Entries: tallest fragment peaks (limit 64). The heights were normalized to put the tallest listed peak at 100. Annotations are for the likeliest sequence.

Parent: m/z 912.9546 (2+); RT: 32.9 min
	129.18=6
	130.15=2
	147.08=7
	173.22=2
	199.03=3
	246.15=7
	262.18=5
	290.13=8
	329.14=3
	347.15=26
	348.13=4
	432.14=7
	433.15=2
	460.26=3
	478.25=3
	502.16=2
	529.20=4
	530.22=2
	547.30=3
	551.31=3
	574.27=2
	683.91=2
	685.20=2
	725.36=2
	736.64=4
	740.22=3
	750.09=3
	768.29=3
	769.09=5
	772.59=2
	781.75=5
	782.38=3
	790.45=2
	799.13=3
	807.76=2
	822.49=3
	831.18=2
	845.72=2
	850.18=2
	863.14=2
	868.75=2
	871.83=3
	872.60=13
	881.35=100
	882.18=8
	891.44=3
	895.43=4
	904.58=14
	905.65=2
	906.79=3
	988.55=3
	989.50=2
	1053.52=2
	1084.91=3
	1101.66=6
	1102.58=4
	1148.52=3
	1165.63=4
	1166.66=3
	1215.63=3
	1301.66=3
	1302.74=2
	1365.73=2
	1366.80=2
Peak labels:
147.08 y1
246.15 y2
551.31 y5
725.36 y7
782.38 y8
1165.63 y11
1365.73 y13
290.13 b2
347.15 b3
460.26 b4
547.30 b5
129.18 y1-H2O
1148.52 y11-NH3
329.14 b3-H2O
529.20 b5-H2O
262.18 a2
432.14 a4
1166.66 y11 iso1
1366.80 y13 iso1
Sequences that fit:
- C(cam)EGLSILNRGSSGM(ox)TVK	secure, 99%
Mods: carbamidomethylation on C1 and oxidation on M14
Calculated mass: 1823.8870 Da
Intensity explained: 28%
Backbone bonds with an ion: 10 of 16
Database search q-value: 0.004
Neutral mass: 1823.895 Da
Specificity: one end was not made by the enzyme
Residues the ladder does not order: C1-E2, L7-R9, G13-T15

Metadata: The origin of the sample is Sus scrofa domesticus. Sample conditions: strain: Duroc; material: seminal plasma extracellular vesicles; method: nano-LC C18, Orbitrap Fusion Lumos, positive mode, data-dependent acquisition. Protein digestion was performed with trypsin. Acquired with HCD fragmentation. MS2 resolution: low (0.5 m/z tolerance).